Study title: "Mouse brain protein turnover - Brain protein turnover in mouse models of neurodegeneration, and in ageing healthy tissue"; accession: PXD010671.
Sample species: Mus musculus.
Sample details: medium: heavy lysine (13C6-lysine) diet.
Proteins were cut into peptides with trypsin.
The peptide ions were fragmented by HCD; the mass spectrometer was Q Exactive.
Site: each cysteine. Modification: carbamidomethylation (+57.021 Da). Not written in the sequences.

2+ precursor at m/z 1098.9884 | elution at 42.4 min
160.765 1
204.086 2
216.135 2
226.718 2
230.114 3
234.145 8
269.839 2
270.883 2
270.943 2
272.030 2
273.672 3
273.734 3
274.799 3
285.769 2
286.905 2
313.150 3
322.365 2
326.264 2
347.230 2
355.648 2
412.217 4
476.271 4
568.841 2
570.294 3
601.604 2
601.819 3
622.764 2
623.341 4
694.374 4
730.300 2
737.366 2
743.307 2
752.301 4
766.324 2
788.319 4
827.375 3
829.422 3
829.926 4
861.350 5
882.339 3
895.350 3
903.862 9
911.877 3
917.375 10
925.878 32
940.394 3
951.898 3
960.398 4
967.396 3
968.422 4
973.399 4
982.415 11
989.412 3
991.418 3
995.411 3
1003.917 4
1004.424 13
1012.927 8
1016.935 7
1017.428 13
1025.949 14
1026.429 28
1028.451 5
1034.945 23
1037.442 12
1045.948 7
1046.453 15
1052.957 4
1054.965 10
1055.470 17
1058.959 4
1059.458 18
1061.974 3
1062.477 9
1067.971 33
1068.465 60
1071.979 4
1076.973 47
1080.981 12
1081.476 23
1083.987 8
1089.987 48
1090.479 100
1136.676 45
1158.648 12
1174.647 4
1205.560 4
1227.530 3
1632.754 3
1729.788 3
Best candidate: QTTVSNSQQAYQEAFEISK and a calcium ion in place of two protons (+37.947 Da), position not fixed by the fragments
Assignment confidence: fairly confident, 90%
Labelled peaks:
ion	m/z
p-NH3 2+	1090.48
p-H2O 2+	1089.99
y18-NH3 2+	1026.43
y18 2+	1034.95
y18-H2O 2+	1025.95
y2	234.15
y7	861.35
b10-NH3	1028.45
y5	623.34
b4-H2O	412.22
y4	476.27
y6	694.37
y8	989.41
b2	230.11
b3-H2O	313.15
y2-H2O	216.14
y3	347.23